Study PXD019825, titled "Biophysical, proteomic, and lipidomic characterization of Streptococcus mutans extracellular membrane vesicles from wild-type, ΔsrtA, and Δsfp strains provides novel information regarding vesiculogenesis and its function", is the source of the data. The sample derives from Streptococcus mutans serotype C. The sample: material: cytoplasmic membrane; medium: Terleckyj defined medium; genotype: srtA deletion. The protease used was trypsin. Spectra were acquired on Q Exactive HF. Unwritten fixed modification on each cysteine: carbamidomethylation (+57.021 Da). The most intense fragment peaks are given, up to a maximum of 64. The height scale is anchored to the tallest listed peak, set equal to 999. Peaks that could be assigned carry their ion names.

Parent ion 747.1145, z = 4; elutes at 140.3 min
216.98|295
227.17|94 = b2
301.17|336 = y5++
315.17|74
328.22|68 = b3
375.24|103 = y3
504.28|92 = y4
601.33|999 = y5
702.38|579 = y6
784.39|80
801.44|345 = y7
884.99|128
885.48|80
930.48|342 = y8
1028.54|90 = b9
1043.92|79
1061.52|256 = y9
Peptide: ILTLEESLEFLNDDEYMEVTPESIR
Estimated probability: 90%
Mods: none | Elemental formula: C131H205N29O48S | Calculated monoisotopic mass: 2984.4213 Da | Precursor error: +2.6 ppm | Matched intensity: 82% | Bond coverage: 10 of 24 | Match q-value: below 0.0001 | Species: Streptococcus mutans | Measured neutral mass: 2984.429 Da